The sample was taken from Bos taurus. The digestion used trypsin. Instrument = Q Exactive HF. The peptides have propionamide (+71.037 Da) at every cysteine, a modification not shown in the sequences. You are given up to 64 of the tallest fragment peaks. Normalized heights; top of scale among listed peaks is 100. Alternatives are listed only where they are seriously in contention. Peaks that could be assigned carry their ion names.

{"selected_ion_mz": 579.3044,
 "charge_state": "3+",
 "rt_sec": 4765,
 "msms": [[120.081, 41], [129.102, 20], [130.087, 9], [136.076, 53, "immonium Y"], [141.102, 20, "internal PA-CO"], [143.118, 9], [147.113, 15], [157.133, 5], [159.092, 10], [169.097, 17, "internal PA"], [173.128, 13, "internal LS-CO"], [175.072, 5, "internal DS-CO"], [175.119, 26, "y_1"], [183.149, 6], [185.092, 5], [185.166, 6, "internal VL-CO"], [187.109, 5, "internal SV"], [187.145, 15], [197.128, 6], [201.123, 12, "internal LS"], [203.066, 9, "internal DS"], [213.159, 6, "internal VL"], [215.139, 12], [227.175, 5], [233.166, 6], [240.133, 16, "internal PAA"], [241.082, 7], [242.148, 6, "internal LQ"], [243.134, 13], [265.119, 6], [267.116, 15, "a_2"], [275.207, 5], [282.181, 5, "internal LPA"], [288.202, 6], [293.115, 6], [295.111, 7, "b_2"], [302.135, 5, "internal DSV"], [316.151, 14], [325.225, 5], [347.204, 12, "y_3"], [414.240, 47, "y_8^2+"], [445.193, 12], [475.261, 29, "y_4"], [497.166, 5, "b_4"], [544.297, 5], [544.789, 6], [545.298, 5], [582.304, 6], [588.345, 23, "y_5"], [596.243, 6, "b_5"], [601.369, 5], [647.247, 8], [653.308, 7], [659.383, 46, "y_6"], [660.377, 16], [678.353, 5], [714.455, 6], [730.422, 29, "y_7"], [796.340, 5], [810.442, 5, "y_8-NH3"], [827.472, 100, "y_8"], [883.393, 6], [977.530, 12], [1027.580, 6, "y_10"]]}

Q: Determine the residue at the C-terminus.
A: Residue: arginine (R).

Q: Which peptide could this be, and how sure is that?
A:
#1 MYDSVLSLPAALQATR - 0.99

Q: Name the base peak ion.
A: The ion at m/z 827.472 is y_8, corresponding to the last 8 residues (PAALQATR), charge 1+.

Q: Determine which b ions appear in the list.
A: b2, b4 and b5.

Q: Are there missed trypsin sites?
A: No.